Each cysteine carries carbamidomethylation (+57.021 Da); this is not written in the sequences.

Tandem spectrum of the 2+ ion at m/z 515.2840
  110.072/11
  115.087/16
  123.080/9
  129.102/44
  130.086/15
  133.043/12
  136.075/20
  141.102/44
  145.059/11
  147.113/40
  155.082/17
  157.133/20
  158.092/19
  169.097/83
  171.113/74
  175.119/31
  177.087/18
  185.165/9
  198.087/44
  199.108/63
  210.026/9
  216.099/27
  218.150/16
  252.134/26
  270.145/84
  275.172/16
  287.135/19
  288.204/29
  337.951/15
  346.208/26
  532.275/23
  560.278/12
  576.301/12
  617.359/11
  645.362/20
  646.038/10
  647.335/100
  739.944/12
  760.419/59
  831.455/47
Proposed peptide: TPAIATEAGAK
Posterior probability: 99%
Molecular formula: C44H76N12O16
Explained intensity: 64%
Backbone bonds with an ion: 8 of 10
Species: Synechococcus elongatus
Observed mass: 1028.553 Da
Residues whose order the peaks leave open: T1-P2, T6-E7
Identified fragments:
* 147.113 = y1
* 218.150 = y2
* 275.172 = y3
* 346.208 = y4
* 576.301 = y6
* 647.335 = y7
* 760.419 = y8
* 831.455 = y9
* 199.108 = b2
* 270.145 = b3
* 129.102 = y1-H2O
* 130.086 = y1-NH3
* 252.134 = b3-H2O
* 171.113 = a2
* 141.102 = internal PA-CO
* 169.097 = internal PA

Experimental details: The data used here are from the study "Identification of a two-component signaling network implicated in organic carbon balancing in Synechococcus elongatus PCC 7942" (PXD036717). The sample material stems from Synechococcus elongatus PCC 7942 = FACHB-805. The enzyme used for digestion was trypsin. Measurements were performed with Q Exactive as the instrument. These are deconvoluted peaks, so an ion of higher charge, the precursor included, can appear at its 1+ m/z.